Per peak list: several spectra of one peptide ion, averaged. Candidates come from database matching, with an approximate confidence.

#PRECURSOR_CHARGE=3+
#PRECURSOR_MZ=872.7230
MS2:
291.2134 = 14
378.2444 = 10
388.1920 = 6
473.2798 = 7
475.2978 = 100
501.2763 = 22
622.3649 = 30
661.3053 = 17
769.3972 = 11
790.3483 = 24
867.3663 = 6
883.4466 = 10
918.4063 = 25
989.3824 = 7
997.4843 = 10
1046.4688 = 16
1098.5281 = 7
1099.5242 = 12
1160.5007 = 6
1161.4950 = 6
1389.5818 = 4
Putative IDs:
#1 [iTRAQ4plex]-ENLC[Carbamidomethyl]EQQNNDETNNM[Oxidation]FPSK[iTRAQ4plex], 0.99
Modifications: an iTRAQ 4-plex tag on the N-terminus, carbamidomethylation on C4, oxidation on M15 and an iTRAQ 4-plex tag on K19
Calculated monoisotopic mass: 2615.1472 Da
Bonds covered: 16 of 18
Identified fragments: 291.2134 is y(1); 378.2444 is y(2); 475.2978 is y(3); 622.3649 is y(4); 769.3972 is y(5); 883.4466 is y(6); 997.4843 is y(7); 1098.5281 is y(8); 388.1920 is b(2); 501.2763 is b(3); 661.3053 is b(4); 790.3483 is b(5); 918.4063 is b(6); 1046.4688 is b(7); 1160.5007 is b(8); 1389.5818 is b(10); 473.2798 is a(3); 1161.4950 is b(8) 13C

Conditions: Origin (species): Plasmodium falciparum. For these spectra the fragmentation method was HCD.